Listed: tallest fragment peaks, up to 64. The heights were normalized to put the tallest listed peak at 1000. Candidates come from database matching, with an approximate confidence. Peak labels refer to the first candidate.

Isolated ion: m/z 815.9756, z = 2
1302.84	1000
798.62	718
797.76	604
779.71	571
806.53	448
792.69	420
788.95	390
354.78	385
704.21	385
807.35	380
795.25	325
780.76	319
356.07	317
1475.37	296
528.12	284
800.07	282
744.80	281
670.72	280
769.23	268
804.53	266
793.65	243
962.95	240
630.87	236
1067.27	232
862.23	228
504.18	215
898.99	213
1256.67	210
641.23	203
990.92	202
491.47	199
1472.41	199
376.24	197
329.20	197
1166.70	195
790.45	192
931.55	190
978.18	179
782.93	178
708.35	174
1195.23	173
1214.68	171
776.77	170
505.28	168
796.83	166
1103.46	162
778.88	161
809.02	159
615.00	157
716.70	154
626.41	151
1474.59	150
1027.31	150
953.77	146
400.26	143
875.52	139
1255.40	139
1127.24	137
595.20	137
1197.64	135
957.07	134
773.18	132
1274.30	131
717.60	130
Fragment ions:
ion	m/z
y1 +K(tmt)	376.24
y5	862.23
y7 +LQ	1103.46
y9 +AQ	1302.84
b1 +(tmt)-V	329.20
b2 +A	400.26
b3 +Q	528.12
b4 +L	641.23
b5 +Q	769.23
b7 +EE	1027.31
b9 +VE	1255.40
parent-H2O^2	806.53
Potential peptides:
1) (tmt)-VAQLQEEVEK(tmt): 0.99
Calculated monoisotopic mass: 1629.9343 Da
Mass error: +1.4 ppm
Matched intensity: 21%
Cleavages seen: 7 of 9
From protein: Pericentrin (PCNT, O95613)
Protein positions: 1578-1587
Protein's organism: Homo sapiens
Precursor neutral mass: 1629.937 Da
Order not shown by the fragments: V8-E9

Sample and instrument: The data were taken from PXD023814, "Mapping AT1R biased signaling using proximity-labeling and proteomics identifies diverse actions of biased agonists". Species sampled: Homo sapiens. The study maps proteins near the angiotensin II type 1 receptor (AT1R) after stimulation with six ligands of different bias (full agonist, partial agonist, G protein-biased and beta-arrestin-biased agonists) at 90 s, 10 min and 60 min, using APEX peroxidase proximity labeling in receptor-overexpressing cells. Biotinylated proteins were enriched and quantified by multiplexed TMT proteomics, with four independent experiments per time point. The sample: material: cells (streptavidin-enriched proximity-labeled proteins); genotype: doxycycline-inducible AT1R-APEX overexpression; extract: biotin-streptavidin enrichment; method: TMT multiplexed labeling, Orbitrap. Proteins were cut into peptides with trypsin. Fragment ions were generated by CID. Fragment masses are of low resolution, good to about 0.5 m/z.